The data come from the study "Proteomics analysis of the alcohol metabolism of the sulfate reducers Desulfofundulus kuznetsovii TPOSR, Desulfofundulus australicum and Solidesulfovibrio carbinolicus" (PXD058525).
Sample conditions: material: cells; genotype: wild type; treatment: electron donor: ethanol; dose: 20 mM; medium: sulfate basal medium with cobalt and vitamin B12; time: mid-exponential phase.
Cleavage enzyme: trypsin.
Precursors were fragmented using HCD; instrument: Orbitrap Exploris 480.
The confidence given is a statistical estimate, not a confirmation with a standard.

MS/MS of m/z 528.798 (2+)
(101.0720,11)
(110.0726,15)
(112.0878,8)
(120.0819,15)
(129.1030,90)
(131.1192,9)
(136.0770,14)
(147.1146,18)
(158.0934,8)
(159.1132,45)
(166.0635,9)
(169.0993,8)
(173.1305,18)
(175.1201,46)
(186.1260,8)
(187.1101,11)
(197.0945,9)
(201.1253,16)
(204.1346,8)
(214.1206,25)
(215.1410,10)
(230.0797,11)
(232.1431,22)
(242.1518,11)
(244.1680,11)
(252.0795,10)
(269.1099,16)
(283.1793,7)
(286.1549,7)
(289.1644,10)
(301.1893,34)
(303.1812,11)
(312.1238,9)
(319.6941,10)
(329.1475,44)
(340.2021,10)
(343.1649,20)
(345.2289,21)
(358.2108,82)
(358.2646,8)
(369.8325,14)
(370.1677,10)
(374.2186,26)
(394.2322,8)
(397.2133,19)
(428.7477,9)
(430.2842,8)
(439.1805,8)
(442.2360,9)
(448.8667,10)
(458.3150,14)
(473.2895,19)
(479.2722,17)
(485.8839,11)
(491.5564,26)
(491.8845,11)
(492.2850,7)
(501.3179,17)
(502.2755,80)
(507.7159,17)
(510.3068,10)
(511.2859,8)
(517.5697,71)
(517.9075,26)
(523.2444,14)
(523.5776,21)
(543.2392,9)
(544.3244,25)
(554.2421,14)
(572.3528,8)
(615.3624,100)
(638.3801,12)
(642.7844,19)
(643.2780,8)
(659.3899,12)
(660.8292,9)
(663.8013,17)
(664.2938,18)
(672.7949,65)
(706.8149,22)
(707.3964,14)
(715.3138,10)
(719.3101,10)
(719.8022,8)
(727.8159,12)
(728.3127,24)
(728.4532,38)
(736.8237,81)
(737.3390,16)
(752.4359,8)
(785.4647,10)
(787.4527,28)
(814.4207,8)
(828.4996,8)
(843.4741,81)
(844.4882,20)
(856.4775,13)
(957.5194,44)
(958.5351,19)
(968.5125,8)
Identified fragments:
175.12  y1+
303.18  y2+
374.22  y3+
502.28  y4+
615.36  y5+
728.45  y6+
843.47  y7+
957.52  y8+
214.12  b2+
329.15  b3+
442.24  b4+
158.09  y1-NH3+
286.15  y2-NH3+
197.09  b2-NH3+
312.12  b3-NH3+
186.13  a2+
343.16  internal-NDL
101.07  immonium Q
112.09  immonium R-NH3
Candidate sequences:
  VNDLIQAQR	0.99
Mods: none; Formula: C44H77N15O15; Backbone bonds with an ion: 8 of 8; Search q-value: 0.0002; Order not shown by the fragments: none